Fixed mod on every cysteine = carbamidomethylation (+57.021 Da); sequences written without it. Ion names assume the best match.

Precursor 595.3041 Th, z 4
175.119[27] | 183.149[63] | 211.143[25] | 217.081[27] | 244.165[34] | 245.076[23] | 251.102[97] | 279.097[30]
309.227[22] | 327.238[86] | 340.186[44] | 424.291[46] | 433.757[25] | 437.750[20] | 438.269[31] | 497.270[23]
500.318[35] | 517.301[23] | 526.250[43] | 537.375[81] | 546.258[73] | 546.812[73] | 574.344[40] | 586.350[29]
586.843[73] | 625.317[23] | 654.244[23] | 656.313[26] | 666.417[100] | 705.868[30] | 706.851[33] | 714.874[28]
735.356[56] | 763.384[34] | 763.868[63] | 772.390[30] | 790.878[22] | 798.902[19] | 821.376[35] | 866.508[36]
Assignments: no assignments
Suggested sequence: unassigned

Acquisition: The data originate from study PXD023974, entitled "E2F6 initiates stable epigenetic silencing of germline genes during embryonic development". The analysed material came from Mus musculus. Experimental condition: strain: E14TG2a embryonic stem cells; material: nuclear extract; genotype: 3xHA-E2F6 expressing; treatment: anti-HA immunoprecipitation. Instrument | Q Exactive Plus.